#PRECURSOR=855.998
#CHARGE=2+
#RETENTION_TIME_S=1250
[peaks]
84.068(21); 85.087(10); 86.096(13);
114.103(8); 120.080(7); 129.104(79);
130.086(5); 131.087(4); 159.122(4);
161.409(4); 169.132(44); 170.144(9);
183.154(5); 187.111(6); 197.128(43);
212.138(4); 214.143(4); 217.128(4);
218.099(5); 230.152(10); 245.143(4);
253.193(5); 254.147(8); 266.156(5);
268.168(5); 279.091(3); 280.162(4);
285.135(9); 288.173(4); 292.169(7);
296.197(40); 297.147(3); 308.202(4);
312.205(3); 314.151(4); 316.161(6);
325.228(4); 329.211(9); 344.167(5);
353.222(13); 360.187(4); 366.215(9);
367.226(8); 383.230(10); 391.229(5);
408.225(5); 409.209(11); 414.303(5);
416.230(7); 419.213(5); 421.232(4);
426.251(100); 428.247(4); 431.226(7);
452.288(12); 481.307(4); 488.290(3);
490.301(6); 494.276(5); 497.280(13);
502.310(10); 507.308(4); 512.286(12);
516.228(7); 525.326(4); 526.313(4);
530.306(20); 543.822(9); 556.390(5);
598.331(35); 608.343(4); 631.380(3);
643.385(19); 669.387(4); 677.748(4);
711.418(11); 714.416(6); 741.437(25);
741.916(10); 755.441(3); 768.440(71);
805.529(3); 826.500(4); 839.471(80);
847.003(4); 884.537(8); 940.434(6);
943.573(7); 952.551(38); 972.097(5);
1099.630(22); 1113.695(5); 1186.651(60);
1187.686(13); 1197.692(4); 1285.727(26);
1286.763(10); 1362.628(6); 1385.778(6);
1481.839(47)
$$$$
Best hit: TKPVVSFIAGITAPPGR
Posterior probability: 0.98
Modified residues: none; Calculated mass: 1709.9828 Da; Explained intensity: 62%; Order not fixed by the main ion series: T1-K2, P3-V5, P14-R17
What each peak is:
- y4, 426.25
- y9, 839.47
- y8, 768.44
- y12, 1186.65
- y15, 1481.84
- internal PV-CO, 169.13
- internal PV, 197.13
- internal PVV, 296.20
- y10, 952.55
- y6, 598.33
- b13, 1285.73
- y15++, 741.44
- y11, 1099.63
- internal PVVSF, 530.31
- b13++, 643.39
- Imm-L/I, 86.10
- y5, 497.28
- y7, 711.42
- y4-NH3, 409.21
- b2, 230.15
- internal PVVS, 383.23
- b9, 943.57
- Imm-F, 120.08
- internal VS, 187.11
- internal APP, 266.16
- b11, 1113.70
- b2-H2O, 212.14
- internal KPV, 325.23
- b5, 525.33
- b8-NH3++, 428.25
- b12-NH3, 1197.69
- prec-H2O++, 847.00

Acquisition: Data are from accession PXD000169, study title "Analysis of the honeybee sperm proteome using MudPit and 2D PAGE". The sample analysed here came from Apis mellifera. Conditions of this sample: material: sperm; time: adult male, 2-3 weeks after emergence; method: MudPIT, strong cation exchange then C18, Agilent QTOF. Protease used: trypsin.